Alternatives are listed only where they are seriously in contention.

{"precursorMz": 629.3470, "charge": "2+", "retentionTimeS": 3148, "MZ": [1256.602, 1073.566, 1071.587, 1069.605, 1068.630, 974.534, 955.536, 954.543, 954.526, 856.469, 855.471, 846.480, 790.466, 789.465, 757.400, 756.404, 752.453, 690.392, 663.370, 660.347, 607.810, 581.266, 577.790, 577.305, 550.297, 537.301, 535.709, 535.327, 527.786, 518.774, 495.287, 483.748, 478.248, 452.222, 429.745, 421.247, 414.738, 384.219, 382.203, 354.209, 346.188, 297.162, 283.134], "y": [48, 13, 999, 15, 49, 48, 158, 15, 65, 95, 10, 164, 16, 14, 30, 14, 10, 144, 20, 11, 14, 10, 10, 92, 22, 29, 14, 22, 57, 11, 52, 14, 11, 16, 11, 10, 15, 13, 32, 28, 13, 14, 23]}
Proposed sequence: SVPQGVIGLMTR
Estimated probability: 0.99
Alternative assignments: none in contention
Matched intensity: 67%
Ions assigned:
internal-VPQG	382.203
y8-H2O++	414.738
internal-PQGVI	495.287
y10-NH3++	527.786
b6-H2O	550.297
y5	577.305
b7-H2O	663.370
y6	690.392
y7	789.465
y8	846.480
y9	974.534
y10	1071.587

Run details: Protease used: trypsin.